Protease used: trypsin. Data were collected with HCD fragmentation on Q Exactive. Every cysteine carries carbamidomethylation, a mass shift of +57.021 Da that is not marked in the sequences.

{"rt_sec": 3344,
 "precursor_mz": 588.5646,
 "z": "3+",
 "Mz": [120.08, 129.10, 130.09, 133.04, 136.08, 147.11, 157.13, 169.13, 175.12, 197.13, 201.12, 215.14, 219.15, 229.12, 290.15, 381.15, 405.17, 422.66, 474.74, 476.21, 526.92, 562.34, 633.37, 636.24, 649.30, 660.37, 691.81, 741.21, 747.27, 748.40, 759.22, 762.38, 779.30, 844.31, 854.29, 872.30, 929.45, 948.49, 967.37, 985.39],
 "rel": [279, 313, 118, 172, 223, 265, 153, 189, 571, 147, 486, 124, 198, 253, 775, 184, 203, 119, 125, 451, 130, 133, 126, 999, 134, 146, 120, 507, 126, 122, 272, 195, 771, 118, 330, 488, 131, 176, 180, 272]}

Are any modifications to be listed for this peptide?
Yes - methylation on E9.

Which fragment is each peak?
175.12 = y1, 290.15 = y2, 405.17 = y3, 476.21 = y4, 636.24 = y5, 779.30 = y6, 759.22 = b6, 872.30 = b7, 985.39 = b8, 381.15 = y6-H2O++, 741.21 = b6-H2O, 854.29 = b7-H2O, 967.37 = b8-H2O, 844.31 = a7, 201.12 = internal-DL-CO, 229.12 = internal-DL, 133.04 = imm(C(cam))

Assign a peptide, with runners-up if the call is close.
ECCHGDLLE(me)CADDR
Conf.: 90%

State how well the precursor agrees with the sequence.
Against the calculated m/z of 588.5642, the error is +0.6 ppm.

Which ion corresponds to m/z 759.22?
For m/z 759.22, the assignment is b6: the first 6 residues (ECCHGD), charge 1+.

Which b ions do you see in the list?
b6, b7 and b8.